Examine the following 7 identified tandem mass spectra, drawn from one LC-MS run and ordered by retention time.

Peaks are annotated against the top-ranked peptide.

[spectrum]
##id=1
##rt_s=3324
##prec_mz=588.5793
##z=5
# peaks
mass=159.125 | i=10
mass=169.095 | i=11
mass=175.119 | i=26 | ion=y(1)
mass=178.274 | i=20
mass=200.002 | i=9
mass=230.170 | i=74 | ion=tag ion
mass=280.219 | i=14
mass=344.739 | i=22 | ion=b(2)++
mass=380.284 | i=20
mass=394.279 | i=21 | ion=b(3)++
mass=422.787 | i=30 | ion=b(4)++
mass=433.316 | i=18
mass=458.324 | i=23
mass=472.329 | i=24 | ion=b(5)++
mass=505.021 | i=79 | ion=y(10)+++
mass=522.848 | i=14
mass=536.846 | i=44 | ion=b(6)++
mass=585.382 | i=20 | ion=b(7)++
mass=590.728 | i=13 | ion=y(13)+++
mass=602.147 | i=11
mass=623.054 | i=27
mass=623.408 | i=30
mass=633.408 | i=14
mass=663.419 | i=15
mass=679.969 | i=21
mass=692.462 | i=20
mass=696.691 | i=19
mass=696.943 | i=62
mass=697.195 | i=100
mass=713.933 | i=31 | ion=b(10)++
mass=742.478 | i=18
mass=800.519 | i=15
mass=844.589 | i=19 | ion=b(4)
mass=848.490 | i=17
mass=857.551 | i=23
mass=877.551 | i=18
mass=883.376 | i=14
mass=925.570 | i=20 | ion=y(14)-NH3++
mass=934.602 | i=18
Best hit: [+229.1629]-K[+229.1629]TVGVEPAADGK[+229.1629]GVVVVIK[+229.1629]R [90%]
Elemental formula: C122[13C]16H240N30[15N]4O34 | Mass error: +2.9 ppm

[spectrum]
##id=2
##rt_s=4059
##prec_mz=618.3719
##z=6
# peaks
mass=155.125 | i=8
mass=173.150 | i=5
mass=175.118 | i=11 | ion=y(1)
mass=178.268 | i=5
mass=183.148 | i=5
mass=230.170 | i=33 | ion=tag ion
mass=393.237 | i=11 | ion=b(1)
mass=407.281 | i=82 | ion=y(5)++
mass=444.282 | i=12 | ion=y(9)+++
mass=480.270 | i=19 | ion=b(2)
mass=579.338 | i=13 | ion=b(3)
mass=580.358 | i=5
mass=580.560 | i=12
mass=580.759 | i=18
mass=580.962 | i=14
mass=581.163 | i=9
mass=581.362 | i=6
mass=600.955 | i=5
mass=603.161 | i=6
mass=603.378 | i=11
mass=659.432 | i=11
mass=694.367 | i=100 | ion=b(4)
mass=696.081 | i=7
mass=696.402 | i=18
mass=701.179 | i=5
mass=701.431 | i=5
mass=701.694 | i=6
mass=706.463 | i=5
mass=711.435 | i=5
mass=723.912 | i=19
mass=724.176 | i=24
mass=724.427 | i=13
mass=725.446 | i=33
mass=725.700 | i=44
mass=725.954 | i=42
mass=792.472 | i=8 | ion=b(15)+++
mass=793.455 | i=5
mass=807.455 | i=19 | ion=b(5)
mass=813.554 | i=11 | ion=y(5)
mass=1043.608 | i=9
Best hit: [+229.1629]-YSVDIPLDK[+229.1629]TVVNK[+229.1629]DVFRDPALK[+229.1629]R [90%]
Elemental formula: C158[13C]16H286N38[15N]4O45 | Mass error: +2.1 ppm

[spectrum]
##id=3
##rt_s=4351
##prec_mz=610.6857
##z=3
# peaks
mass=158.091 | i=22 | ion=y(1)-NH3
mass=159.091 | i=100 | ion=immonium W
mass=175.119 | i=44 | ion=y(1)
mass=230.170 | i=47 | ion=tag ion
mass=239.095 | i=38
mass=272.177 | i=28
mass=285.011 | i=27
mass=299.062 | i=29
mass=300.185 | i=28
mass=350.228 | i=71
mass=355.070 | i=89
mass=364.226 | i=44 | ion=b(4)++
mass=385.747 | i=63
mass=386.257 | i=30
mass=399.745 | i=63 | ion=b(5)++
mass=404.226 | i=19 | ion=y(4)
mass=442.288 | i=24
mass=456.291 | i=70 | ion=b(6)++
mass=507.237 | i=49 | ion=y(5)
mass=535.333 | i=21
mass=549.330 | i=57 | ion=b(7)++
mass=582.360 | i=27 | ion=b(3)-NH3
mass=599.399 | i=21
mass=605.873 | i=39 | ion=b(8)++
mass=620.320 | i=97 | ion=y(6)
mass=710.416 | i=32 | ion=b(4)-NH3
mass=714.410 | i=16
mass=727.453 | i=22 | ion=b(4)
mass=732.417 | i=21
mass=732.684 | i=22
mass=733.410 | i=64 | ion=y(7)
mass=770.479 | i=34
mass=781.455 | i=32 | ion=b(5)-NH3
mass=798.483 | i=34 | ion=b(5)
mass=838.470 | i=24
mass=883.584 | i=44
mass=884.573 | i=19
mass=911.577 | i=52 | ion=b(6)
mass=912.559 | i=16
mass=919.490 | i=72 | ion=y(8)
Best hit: [+229.1629]-RVNQAIWLLCTGAR [90%]

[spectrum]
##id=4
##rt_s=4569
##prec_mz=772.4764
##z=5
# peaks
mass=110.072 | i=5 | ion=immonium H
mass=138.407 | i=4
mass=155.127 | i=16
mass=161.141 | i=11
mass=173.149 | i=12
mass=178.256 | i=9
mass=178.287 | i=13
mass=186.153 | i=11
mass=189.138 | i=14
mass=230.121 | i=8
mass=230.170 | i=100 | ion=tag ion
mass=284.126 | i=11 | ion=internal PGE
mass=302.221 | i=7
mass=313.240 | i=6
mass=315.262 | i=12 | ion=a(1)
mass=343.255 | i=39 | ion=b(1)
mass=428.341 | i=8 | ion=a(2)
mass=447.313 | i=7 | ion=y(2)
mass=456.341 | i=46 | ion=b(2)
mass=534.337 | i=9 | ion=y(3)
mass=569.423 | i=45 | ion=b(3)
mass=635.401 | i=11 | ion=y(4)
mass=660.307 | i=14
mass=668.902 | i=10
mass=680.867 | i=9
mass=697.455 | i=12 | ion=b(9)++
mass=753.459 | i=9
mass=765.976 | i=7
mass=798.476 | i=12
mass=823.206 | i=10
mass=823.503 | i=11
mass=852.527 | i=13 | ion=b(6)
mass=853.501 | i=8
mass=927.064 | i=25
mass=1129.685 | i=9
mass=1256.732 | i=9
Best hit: [+229.1629]-LLLPGELAK[+229.1629]HAVSEGTK[+229.1629]AVTK[+229.1629]YTSAK[+229.1629] [90%]
Elemental formula: C162[13C]20H306N37[15N]5O47 | Mass error: +2.3 ppm

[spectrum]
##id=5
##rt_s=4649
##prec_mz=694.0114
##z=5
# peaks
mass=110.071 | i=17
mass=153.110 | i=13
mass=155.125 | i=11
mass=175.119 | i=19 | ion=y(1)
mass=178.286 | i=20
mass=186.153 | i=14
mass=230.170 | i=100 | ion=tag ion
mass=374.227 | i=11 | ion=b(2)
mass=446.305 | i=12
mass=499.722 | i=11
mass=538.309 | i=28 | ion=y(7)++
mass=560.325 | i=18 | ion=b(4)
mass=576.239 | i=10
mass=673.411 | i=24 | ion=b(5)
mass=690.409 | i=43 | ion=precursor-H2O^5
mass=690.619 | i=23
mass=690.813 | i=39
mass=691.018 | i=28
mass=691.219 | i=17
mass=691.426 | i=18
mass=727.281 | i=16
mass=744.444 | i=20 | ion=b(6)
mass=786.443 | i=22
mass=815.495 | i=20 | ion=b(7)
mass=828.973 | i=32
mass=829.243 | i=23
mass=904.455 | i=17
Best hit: [+229.1629]-SGVSLAALK[+229.1629]K[+229.1629]SLAAAGYDVEK[+229.1629]NNSR [90%]
Elemental formula: C141[13C]16H265N37[15N]4O45 | Mass error: +2.3 ppm

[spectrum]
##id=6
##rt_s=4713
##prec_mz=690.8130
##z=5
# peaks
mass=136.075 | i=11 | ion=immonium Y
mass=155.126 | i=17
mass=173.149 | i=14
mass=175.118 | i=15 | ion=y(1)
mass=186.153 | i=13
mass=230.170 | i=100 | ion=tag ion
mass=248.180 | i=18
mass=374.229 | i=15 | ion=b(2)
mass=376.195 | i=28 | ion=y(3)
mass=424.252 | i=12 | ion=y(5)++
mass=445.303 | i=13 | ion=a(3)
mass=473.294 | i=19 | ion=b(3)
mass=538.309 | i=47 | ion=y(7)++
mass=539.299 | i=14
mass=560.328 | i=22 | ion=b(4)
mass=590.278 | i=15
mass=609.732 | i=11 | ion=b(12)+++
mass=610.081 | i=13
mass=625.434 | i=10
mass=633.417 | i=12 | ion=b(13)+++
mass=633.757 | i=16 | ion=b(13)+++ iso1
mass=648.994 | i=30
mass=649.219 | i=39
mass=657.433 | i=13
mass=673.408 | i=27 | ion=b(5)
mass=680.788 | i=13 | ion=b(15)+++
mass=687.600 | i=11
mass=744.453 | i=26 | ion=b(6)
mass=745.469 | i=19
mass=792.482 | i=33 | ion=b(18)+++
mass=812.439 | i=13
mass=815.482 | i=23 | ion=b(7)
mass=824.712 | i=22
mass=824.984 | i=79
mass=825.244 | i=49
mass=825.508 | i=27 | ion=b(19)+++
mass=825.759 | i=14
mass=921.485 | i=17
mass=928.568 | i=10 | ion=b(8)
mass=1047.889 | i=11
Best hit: [+229.1629]-SGVSLAALK[+229.1629]K[+229.1629]ALAAAGYDVEK[+229.1629]NNSR [99%]
Elemental formula: C141[13C]16H265N37[15N]4O44 | Mass error: +3.2 ppm

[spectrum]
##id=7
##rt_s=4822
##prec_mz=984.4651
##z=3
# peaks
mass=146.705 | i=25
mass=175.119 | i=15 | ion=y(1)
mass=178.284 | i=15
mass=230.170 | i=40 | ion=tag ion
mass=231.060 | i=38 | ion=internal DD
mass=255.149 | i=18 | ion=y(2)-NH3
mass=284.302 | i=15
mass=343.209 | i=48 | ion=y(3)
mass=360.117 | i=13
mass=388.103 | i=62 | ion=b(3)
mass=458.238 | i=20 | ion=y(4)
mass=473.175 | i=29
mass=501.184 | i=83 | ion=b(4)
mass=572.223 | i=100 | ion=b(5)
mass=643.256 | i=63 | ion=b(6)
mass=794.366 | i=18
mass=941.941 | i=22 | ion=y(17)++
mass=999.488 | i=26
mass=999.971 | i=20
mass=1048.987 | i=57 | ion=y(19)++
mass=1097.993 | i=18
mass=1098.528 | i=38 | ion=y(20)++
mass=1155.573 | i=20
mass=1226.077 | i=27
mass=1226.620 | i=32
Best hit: [+42.0106]-DDDIAALVVDNGSGMCK[+229.1629]AGFAGDDAPR [90%]

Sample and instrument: Species listed for the study: Homo sapiens and Rattus norvegicus. Digestion protease: Arg-C. Instrument = Orbitrap Fusion Lumos; fragmentation = HCD.